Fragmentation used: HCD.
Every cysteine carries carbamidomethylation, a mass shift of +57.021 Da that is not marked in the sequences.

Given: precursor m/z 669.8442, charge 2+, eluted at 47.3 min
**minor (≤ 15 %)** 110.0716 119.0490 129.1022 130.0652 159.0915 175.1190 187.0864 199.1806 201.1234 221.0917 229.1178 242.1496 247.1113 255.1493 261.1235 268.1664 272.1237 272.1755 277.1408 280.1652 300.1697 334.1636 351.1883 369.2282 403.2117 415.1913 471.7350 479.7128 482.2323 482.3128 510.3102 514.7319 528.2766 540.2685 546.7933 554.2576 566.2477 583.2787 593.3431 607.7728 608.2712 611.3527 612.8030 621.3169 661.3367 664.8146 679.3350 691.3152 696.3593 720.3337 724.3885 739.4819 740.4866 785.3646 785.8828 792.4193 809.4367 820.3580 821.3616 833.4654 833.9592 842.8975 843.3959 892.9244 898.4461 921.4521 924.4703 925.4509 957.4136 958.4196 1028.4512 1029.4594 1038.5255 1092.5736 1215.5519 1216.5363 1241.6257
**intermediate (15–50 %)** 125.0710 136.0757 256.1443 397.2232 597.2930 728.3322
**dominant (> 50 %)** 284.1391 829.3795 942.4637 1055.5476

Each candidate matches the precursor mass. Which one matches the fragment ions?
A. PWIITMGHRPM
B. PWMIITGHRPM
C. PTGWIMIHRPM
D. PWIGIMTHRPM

A (PWIITMGHRPM).

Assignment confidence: 99%
Matched peaks: 247.11 y2+, 403.21 y3+, 540.27 y4+, 597.29 y5+, 728.33 y6+, 829.38 y7+, 415.19 y7++, 942.46 y8+, 471.74 y8++, 1055.55 y9+, 528.28 y9++, 1241.63 y10+, 621.32 y10++, 284.14 b2+, 397.22 b3+, 510.31 b4+, 611.35 b5+, 1092.57 b9+, 546.79 b9++, 1038.53 y9-NH3+, 612.80 y10-NH3++, 593.34 b5-H2O+, 724.39 b6-H2O+, 256.14 a2+, 369.23 a3+, 482.31 a4+, 661.34 parent-NH3++, 272.18 int WI-CO, 300.17 int WI, 351.19 int GHR, 482.23 int MGHR, 110.07 imm(H), 159.09 imm(W)
Apparently also in the isolation window: YGVDLQLWAHEHSYER (3+, m/z 668.32): 175.12 y1+, 221.09 b2+, 554.26 y4+, 691.32 y5+, 820.36 y6+, 957.41 y7+, 1028.45 y8+